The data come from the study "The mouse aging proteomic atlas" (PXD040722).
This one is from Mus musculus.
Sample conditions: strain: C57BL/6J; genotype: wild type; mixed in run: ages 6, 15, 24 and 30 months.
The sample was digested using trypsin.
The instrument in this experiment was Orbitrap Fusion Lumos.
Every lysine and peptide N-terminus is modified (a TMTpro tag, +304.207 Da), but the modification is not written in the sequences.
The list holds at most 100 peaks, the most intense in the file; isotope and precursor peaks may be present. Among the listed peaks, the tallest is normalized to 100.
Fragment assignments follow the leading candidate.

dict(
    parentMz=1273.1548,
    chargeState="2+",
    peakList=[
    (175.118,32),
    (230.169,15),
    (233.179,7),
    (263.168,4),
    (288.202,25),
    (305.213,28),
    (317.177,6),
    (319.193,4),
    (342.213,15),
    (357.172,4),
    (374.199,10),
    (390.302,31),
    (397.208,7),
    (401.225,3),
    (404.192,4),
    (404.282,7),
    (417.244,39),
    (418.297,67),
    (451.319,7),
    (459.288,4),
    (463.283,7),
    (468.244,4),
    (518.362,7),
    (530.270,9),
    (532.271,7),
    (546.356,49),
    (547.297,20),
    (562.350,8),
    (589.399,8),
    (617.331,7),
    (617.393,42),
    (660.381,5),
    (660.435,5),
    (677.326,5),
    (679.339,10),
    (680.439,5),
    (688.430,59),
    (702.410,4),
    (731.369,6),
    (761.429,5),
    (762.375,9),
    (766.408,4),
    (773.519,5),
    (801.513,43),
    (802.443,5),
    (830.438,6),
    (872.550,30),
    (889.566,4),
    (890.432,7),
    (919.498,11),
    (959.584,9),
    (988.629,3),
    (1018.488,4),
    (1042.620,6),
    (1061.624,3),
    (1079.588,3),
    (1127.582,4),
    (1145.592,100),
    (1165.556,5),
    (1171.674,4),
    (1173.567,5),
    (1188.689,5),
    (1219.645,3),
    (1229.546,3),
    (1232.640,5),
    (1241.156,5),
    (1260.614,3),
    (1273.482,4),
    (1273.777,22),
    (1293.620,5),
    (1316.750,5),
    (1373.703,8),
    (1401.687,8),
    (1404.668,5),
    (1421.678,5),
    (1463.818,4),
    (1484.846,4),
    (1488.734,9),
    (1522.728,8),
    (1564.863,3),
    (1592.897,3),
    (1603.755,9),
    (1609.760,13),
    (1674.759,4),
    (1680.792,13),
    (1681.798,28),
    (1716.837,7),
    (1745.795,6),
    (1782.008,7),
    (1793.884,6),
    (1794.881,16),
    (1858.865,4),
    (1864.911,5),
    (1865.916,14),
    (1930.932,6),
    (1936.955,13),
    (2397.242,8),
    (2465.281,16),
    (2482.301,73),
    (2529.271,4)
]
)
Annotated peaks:
- y(1) +R, 175.118
- y(2) +L, 288.202
- y(3) +E, 417.244
- y(4) +D, 532.271
- y(5) +F, 679.339
- b(1) +L, 418.297
- b(2) +Q, 546.356
- b(3) +A, 617.393
- b(4) +A, 688.430
- b(5) +L, 801.513
- b(6) +A, 872.550
- b(7) +S, 959.584
- b(9) +TQ, 1188.689
- b(10) +Q, 1316.750
- b(11) +F, 1463.818
- y(6)-CH4SO, 762.375
- y(7)-CH4SO, 890.432
- y(8)-CH4SO, 1018.488
- y(9)-CH4SO, 1165.556
- y(10)-CH4SO, 1293.620
- y(11)-CH4SO, 1421.678
- y(12)-CH4SO, 1522.728
- y(13)-CH4SO, 1609.760
- y(14)-CH4SO, 1680.792
- y(15)-CH4SO, 1793.884
- y(16)-CH4SO, 1864.911
- b(8)-H2O, 1042.620
- a(1), 390.302
- a(2), 518.362
- a(3), 589.399
- a(4), 660.435
- a(5), 773.519
- prec-CH4SO++, 1241.156
- internal QQF, 404.192
- whole tag, 305.213
Candidate: LQAALASTQQFQQM(ox)FDELR
P(correct): 99%
Chemical formula: C105[13C]7H178N28[15N]2O35S; Error: -0.7 ppm; Intensity explained: 49%; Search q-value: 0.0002; Protein: Microtubule-actin cross-linking factor 1, isoforms 1/2/3/4 (Macf1, Q9QXZ0); Species: Mus musculus; Measured neutral mass: 2544.295 Da; Residues the ladder does not order: T8-Q9, Q12-M14